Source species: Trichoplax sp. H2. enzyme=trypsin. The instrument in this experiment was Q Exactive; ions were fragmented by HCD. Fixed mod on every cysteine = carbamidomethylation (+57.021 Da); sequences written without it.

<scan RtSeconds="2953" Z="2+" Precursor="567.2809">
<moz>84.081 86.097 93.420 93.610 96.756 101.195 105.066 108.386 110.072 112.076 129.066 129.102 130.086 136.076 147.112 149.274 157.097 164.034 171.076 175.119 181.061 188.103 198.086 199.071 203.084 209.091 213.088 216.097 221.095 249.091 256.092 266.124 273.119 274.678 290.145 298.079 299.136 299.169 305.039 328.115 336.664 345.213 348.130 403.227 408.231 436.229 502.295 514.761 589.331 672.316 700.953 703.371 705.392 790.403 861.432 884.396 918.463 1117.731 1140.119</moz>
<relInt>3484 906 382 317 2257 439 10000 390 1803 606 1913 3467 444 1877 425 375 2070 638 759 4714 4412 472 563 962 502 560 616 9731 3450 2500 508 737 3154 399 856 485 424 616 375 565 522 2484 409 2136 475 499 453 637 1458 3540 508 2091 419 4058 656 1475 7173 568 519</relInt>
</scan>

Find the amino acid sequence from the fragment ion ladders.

The 2+ precursor at m/z 567.2809 corresponds to a neutral mass of 1132.547 Da.

The y ions, taken from the C-terminus, build up from water plus a proton (19.018):
y1 175.119: +156.101 = R
y2 290.145: +115.026 = D
y3 403.227: +113.082 = L/I
y4 502.295: +99.068 = V
y5 589.331: +87.036 = S
y6 703.371: +114.040 = N
y7 790.403: +87.032 = S
y8 861.432: +71.029 = A
y9 918.463: +57.031 = G
From the end of the y ladder to the whole peptide (MH+): 215.09 = a mass that would fit N + T, or Q + S

The b ions, taken from the N-terminus, build up from a proton (1.007):
b2 216.097: +215.090 = a mass that would fit N + T, or Q + S
b3 273.119: +57.022 = G

That gives <215.090>GASNSVLDR; these steps do not settle the rest. Read L as L or I.

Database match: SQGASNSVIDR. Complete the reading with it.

215.090 = SQ (calculated 215.091)
The whole peptide comes to 1132.547 Da, against 1132.547 measured.

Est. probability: 99%
Fragment matches: y1 (175.119), y2 (290.145), y3 (403.227), y4 (502.295), y5 (589.331), y6 (703.371), y7 (790.403), y8 (861.432), y9 (918.463), b2 (216.097), b3 (273.119), y10-H2O++ (514.761), b2-H2O (198.086), b2-NH3 (199.071), b3-NH3 (256.092), a2 (188.103), internal GA (129.066), immonium L/I (86.097)